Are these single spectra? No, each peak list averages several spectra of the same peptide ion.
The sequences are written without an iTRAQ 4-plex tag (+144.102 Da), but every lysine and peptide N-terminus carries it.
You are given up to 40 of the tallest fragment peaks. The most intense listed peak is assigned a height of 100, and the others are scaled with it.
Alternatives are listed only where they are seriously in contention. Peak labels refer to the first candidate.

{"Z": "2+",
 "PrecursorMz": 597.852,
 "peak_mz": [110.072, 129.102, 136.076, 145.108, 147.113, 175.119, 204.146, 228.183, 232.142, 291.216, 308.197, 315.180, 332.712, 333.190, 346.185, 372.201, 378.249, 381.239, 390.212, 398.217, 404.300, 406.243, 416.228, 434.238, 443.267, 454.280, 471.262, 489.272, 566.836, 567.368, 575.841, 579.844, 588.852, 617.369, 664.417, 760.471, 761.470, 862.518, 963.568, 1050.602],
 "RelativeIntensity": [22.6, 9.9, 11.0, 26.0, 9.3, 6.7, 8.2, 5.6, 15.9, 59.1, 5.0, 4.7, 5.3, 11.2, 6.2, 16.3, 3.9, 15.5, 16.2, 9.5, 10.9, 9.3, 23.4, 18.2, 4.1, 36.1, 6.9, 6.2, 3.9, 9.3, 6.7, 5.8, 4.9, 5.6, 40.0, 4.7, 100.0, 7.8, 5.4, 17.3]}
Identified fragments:
Y immonium: 136.076
intact tag: 145.108
a1: 204.146
b1: 232.142
y1: 291.216
int(PPL): 308.197
b2-H2O: 315.180
y4++: 332.712
b2: 333.190
y5++: 381.239
a3: 406.243
b3-H2O: 416.228
b3: 434.238
y2: 454.280
int(PPLY): 471.262
y3: 567.368
precursor-H2O++: 588.852
y4: 664.417
y5: 761.470
y6: 862.518
y7: 963.568
Call: STTPPLYK, 0.99
Formula: C50[13C]6H91N11[15N]2O15 | Matched intensity: 71% | Backbone bonds with an ion: 7 of 7 | Order taken from the database: none

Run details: This sample is of Plasmodium falciparum origin. Fragmentation: HCD.